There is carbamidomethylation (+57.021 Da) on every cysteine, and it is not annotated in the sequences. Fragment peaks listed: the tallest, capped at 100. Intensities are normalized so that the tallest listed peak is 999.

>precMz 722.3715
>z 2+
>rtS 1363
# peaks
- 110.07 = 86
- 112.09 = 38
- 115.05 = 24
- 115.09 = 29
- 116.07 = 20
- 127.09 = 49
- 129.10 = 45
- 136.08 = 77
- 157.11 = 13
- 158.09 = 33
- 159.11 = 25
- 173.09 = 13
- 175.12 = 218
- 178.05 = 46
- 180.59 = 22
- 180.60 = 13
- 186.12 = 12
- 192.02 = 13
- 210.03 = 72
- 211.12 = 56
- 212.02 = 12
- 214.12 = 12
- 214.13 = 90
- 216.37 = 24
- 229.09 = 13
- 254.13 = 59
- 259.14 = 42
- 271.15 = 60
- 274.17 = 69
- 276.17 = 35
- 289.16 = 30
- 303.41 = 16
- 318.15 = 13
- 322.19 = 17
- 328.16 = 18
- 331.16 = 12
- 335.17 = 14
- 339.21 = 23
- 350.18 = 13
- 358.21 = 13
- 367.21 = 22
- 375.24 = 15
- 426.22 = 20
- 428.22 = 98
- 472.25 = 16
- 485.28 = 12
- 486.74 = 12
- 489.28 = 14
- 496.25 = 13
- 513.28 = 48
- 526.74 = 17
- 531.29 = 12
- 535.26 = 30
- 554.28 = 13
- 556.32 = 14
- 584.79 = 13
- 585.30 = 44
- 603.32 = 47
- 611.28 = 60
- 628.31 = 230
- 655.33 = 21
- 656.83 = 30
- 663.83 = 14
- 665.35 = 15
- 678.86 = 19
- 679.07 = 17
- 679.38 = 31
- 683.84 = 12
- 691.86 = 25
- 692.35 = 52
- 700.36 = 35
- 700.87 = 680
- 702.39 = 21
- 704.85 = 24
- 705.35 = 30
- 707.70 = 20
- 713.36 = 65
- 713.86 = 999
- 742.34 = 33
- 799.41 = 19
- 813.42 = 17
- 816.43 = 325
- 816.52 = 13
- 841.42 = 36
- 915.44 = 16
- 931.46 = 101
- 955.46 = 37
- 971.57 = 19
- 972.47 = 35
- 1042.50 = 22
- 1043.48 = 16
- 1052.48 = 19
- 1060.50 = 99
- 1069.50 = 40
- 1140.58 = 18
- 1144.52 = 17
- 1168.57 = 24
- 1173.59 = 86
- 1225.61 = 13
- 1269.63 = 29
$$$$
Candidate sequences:
1. [+43.0058]-ARIEDNVNNVTR (very likely)
Modified residues: carbamylation on the N-terminus
Chemical formula: C57H98N22O22
Calculated mass: 1442.7226 Da
Error: +4.0 ppm
Intensity explained: 59%
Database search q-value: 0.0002
Protein match: Bifunctional chorismate mutase/prephenate dehydratase (pheA, A0A0S4KV36)
Residues: 284-295
Measured neutral mass: 1442.728 Da
Fragment annotation:
mz,ion
713.86,parent-NH3²⁺
816.43,y_7
628.31,b_5
175.12,y_1
931.46,y_8
1060.50,y_9
1173.59,y_10
713.36,parent-H2O²⁺
611.28,b_5-NH3
271.15,b_2
254.13,b_2-NH3
513.28,b_4
603.32,y_5
259.14,y_2-NH3
1069.50,b_9
112.09,Imm-R-NH3
955.46,b_8
841.42,b_7
276.17,y_2
158.09,y_1-NH3
742.34,b_6
656.83,y_11-NH3²⁺
535.26,b_9²⁺
1269.63,b_11
1168.57,b_10
115.05,b_1
367.21,b_3-NH3
1042.50,y_9-H2O
702.39,y_6
1052.48,b_9-NH3
799.41,y_7-NH3
1140.58,a_10
328.16,int. NVN
526.74,b_9-NH3²⁺
813.42,a_7
472.25,y_4-NH3
1043.48,y_9-NH3
665.35,y_11²⁺
375.24,y_3
489.28,y_4
157.11,y_1-H2O
496.25,b_4-NH3
358.21,y_3-NH3
229.09,int. NN
584.79,b_10²⁺
186.12,int. NV-CO
214.12,int. NV
485.28,a_4

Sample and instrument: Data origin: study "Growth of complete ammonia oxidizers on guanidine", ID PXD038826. Sample: Candidatus Nitrospira inopinata. Proteomics of the comammox bacterium Nitrospira inopinata grown on guanidine or ammonium as sole substrate. The design compares protein expression between the two substrate treatments, with replicate cultures. The enzyme used for digestion was trypsin. The instrument was Q Exactive HF, and the fragmentation method was HCD.